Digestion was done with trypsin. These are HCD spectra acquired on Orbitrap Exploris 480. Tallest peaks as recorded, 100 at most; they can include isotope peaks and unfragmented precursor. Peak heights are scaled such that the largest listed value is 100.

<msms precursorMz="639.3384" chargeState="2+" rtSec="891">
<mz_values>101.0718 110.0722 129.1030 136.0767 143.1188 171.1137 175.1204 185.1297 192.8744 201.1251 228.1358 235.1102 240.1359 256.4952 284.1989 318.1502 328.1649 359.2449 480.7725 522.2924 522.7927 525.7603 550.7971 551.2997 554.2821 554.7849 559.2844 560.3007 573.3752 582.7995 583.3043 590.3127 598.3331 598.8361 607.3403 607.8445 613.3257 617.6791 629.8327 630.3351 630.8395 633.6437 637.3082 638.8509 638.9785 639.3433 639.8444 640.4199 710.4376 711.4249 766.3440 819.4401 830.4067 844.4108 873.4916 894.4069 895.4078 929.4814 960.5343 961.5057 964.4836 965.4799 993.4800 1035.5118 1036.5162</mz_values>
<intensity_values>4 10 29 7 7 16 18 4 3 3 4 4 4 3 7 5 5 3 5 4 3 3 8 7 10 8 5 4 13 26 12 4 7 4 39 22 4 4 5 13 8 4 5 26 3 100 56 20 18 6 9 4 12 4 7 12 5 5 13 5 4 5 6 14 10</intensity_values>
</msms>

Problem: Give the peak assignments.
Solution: 175.1204 [y1 +R]; 359.2449 [y3 +AI]; 573.3752 [y5 +TL]; 710.4376 [y6 +H]; 873.4916 [y7 +Y]; 960.5343 [y8 +S]; 480.7725 [y8^2]; 554.2821 [y9^2 +M(ox)]; 582.7995 [y10^2 +G]; 171.1137 [b2 +IG]; 318.1502 [b3 +M(ox)]; 522.2924 [y9-64^2]; 550.7971 [y10-64^2]; 143.1188 [a2]; 607.3403 [prec-64^2]; 630.3351 [prec-18^2]; 639.3433 [prec^2]; 185.1297 [LA internal]; 110.0722 [imm H]; 136.0767 [imm Y]; 522.7927 [y9-64^2 iso1]; 551.2997 [y10-64^2 iso1]; 554.7849 [y9^2 iso1]; 583.3043 [y10^2 iso1]; 607.8445 [prec-64^2 iso1]; 630.8395 [prec-18^2 iso1]; 639.8444 [prec^2 iso1]

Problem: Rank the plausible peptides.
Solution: IGM(ox)SYHTLAIR
ID confidence: 99%